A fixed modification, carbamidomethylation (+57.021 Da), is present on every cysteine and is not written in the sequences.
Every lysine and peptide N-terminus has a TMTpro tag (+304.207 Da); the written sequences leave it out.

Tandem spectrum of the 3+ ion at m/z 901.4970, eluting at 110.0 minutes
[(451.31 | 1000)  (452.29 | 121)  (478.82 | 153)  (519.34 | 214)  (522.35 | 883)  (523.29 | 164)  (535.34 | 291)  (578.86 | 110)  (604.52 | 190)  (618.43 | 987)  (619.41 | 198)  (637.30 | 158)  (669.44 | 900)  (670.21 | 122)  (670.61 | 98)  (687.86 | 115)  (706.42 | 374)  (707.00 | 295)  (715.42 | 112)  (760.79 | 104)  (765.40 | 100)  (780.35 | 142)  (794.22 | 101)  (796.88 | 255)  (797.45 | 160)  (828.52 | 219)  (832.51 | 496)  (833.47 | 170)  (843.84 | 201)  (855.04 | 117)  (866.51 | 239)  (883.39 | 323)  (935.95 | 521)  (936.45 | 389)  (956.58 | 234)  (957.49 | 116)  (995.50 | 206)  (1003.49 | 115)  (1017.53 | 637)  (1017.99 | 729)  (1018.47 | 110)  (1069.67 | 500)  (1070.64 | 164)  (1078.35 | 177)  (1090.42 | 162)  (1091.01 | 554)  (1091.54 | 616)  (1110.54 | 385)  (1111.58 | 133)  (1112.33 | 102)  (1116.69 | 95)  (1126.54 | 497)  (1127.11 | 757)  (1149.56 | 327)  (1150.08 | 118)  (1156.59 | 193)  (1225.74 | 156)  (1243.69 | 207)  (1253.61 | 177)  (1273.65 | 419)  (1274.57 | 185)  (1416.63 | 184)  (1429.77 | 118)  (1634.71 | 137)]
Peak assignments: y1 +K 451.31; y2 +A 522.35; y3 +F 669.44; y4 +Y 832.51; y5 +Y 995.50; y6 +D 1110.54; y7 +Y 1273.65; y7++ 637.30; y17++ 1149.56; b2 +TI 519.34; b3 +V 618.43; b5 +PI 828.52; b7 +GA 956.58; b7++ 478.82; b8 +I 1069.67; b9 +S 1156.59; b9++ 578.86; b10 +S 1243.69; b11 +W 1429.77; b12++ +Y 796.88; b14++ +DY 935.95; b15++ +Y 1017.99; b16++ +F 1091.54; b17++ +A 1126.54; b10-H2O 1225.74; b11-H2O++ 706.42; b4 or b11++ 715.42; y1 M+1 452.29; y2 M+1 523.29; b3 M+1 619.41; y4 M+1 833.47; b7 M+1 957.49; b8 M+1 1070.64; y6 M+1 1111.58; y7 M+1 1274.57
Peptide call: TIVPIGAISSWYDYYFAK
Estimated confidence: 99%
Theoretical neutral mass: 2701.4653 Da
Mass error: +1.4 ppm
Bond coverage: 15 of 17
From protein: Xaa-Pro dipeptidyl-peptidase C-terminal domain-containing protein (KY5_7108, A0A291QKT7)
Measured neutral mass: 2701.469 Da
Residues whose order the peaks leave open: P4-I5, G6-A7

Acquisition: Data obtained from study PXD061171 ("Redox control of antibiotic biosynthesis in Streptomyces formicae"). Sample: Streptomyces formicae. The sample: material: whole-cell biomass; medium: SFM agar; time: 5 days growth. Peptides were generated by digestion with trypsin. The measurements used Orbitrap Eclipse as the mass spectrometer and CID for fragmentation. Low-resolution MS/MS; allow 0.5 m/z on fragment masses.